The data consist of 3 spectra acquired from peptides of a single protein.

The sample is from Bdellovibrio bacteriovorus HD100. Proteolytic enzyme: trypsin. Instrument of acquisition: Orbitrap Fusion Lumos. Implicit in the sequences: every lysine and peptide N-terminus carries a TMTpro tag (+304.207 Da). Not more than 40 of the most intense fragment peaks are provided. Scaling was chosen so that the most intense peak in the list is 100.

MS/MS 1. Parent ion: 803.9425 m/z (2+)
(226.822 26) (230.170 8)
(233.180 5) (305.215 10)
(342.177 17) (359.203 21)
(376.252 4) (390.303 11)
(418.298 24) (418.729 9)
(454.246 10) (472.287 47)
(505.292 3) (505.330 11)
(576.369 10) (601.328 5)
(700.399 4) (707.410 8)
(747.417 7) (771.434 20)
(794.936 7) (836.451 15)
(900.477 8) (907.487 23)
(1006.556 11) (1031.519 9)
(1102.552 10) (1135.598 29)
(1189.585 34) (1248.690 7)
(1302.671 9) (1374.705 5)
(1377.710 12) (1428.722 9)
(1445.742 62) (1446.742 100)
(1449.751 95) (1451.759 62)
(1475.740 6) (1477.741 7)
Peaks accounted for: 359.203 y3 +PSR; 472.287 y4 +I; 601.328 y5 +E; 700.399 y6 +V; 771.434 y7 +A; 900.477 y8 +E; 1031.519 y9 +M; 1102.552 y10 +A; 1189.585 y11 +S; 418.298 b1 +L; 505.330 b2 +S; 576.369 b3 +A; 707.410 b4 +M; 836.451 b5 +E; 907.487 b6 +A; 1006.556 b7 +V; 1135.598 b8 +E; 1248.690 b9 +I; 342.177 y3-NH3; 390.303 a1; 794.936 p-H2O^2+; 305.215 intact tag
Likeliest peptide: LSAMEAVEIPSR
Posterior probability: 99%

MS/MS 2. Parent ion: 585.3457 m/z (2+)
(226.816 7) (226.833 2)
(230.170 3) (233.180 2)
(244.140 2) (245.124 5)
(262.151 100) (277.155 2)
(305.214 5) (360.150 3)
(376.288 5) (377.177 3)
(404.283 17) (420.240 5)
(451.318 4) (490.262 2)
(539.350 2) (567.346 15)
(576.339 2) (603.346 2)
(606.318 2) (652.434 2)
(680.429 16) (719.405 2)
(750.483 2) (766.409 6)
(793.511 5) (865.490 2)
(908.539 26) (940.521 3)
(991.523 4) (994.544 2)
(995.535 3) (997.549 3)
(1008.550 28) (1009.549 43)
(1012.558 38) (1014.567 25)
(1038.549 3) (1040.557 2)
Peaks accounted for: 262.151 y2 +SR; 377.177 y3 +D; 490.262 y4 +L; 603.346 y5 +L; 766.409 y6 +Y; 404.283 b1 +V; 567.346 b2 +Y; 680.429 b3 +L; 793.511 b4 +L; 908.539 b5 +D; 244.140 y2-H2O; 245.124 y2-NH3; 360.150 y3-NH3; 376.288 a1; 539.350 a2; 652.434 a3; 576.339 p-H2O^2+; 277.155 int(YL); 305.214 intact tag
Likeliest peptide: VYLLDSR
Posterior probability: 99%

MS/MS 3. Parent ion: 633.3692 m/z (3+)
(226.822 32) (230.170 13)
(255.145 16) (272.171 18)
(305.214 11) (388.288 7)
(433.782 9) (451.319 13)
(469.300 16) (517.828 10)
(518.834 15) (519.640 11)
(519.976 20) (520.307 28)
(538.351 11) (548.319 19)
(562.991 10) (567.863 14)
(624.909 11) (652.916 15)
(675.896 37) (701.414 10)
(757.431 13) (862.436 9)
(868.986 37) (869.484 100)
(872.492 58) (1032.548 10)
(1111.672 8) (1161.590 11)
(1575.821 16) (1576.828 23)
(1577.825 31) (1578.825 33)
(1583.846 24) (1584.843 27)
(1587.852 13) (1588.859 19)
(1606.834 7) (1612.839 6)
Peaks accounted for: 272.171 y2 +PR; 548.319 y4 +YI; 862.436 y7 +NAE; 1032.548 y9 +AV; 1161.590 y10 +E; 433.782 b2^2+ +KE; 469.300 b3^2+ +A; 518.834 b4^2+ +V; 675.896 b7^2+ +NAE; 757.431 b8^2+ +Y; 255.145 y2-NH3; 305.214 intact tag
Likeliest peptide: KEAVNAEYIPR
Posterior probability: 99%

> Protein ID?
Dipeptidyl anminopeptidase (Bd2519, Q6MK90).

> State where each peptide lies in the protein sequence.
KEAVNAEYIPR (26-36), VYLLDSR (246-252), LSAMEAVEIPSR (378-389).

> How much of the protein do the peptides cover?
The sequence coverage is 30 of 659 residues, equal to 5%.